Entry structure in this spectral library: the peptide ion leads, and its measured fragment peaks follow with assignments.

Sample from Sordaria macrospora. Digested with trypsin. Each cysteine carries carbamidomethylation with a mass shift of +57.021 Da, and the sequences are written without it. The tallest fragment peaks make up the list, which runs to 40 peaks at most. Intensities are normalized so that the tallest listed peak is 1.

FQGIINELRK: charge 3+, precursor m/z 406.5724
1. 84.082/0.04 "immonium K-NH3"
2. 86.097/0.60 "immonium L/I"
3. 87.056/0.03 "immonium N"
4. 120.081/1.00 "immonium F"
5. 127.087/0.05
6. 143.118/0.18 "GI-CO internal"
7. 155.082/0.13
8. 165.102/0.21
9. 171.113/0.06 "GI internal"
10. 175.120/0.03
11. 183.150/0.03
12. 185.165/0.14
13. 186.090/0.03 "QG internal"
14. 213.161/0.03
15. 242.082/0.04
16. 259.109/0.04 "b2-NH3+"
17. 268.166/0.04
18. 276.135/0.07 "b2+"
19. 288.205/0.02
20. 299.171/0.02 "QGI internal"
21. 303.216/0.03 "y2+"
22. 333.157/0.05 "b3+"
23. 367.236/0.03
24. 369.207/0.06
25. 369.709/0.08
26. 386.739/0.09 "y6++"
27. 416.299/0.10 "y3+"
28. 418.246/0.03
29. 471.792/0.09 "y8++"
30. 526.819/0.05 "y9-H2O++"
31. 527.312/0.11 "y9-NH3++"
32. 531.290/0.05
33. 545.343/0.11 "y4+"
34. 569.314/0.07
35. 640.359/0.07
36. 642.359/0.11 "y5-NH3+"
37. 659.386/0.39 "y5+"
38. 737.408/0.23
39. 755.446/0.03 "y6-NH3+"
40. 772.470/0.27 "y6+"
Match confidence: almost certain, 99%

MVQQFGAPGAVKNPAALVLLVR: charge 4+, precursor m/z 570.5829
1. 169.097/0.03 "AP internal"
2. 175.119/0.18 "y1+"
3. 185.164/0.12 "LV-CO internal"
4. 203.121/0.15 "a2+"
5. 213.159/0.09 "LV internal"
6. 226.118/0.11 "GAP internal"
7. 231.115/0.08 "b2+"
8. 240.099/0.04
9. 257.125/0.09 "QQ internal"
10. 257.161/0.04 "y2-NH3+"
11. 274.186/0.16 "y2+"
12. 297.191/0.07
13. 325.186/0.11 "PGAV internal"
14. 359.174/0.09 "b3+"
15. 387.170/0.06
16. 387.271/0.37 "y3+"
17. 444.187/0.09
18. 453.281/0.07 "PGAVK internal"
19. 487.229/0.14 "b4+"
20. 500.355/1.00 "y4+"
21. 515.226/0.09
22. 549.312/0.07
23. 552.784/0.16
24. 567.325/0.04 "PGAVKN internal"
25. 599.424/0.68 "y5+"
26. 634.305/0.06 "b5+"
27. 691.321/0.08 "b6+"
28. 712.507/0.29 "y6+"
29. 735.409/0.04
30. 744.342/0.03 "b7-H2O+"
31. 762.353/0.16 "b7+"
32. 783.545/0.57 "y7+"
33. 784.901/0.03
34. 806.446/0.20
35. 854.584/0.04 "y8+"
36. 919.530/0.18
37. 934.497/0.03
38. 951.636/0.29 "y9+"
39. 1065.659/0.11
40. 1193.761/0.08 "y11+"
Match confidence: almost certain, 99%

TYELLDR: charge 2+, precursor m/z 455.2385
1. 70.066/0.04
2. 71.086/0.01
3. 74.061/0.08 "a1+"
4. 84.081/0.03
5. 85.102/0.01
6. 86.097/0.17 "immonium L/I"
7. 101.071/0.07
8. 102.055/0.03 "immonium E"
9. 110.071/0.02
10. 120.081/0.04
11. 129.055/0.01
12. 129.103/0.03
13. 136.076/0.16 "immonium Y"
14. 143.155/0.04
15. 147.066/0.02
16. 158.092/0.02 "y1-NH3+"
17. 167.082/0.04
18. 175.119/0.21 "y1+"
19. 192.102/0.04
20. 215.138/0.02 "EL-CO internal"
21. 219.113/0.01
22. 237.124/1.00 "a2+"
23. 243.134/0.03 "EL internal"
24. 265.118/0.16 "b2+"
25. 273.119/0.03 "y2-NH3+"
26. 290.145/0.05 "y2+"
27. 293.112/0.03 "YE internal"
28. 301.786/0.02
29. 385.187/0.04
30. 386.203/0.03 "y3-NH3+"
31. 394.159/0.04 "b3+"
32. 403.230/0.10 "y3+"
33. 516.314/0.26 "y4+"
34. 627.345/0.11 "y5-H2O+"
35. 645.356/0.48 "y5+"
36. 808.423/0.03 "y6+"
Match confidence: almost certain, 99%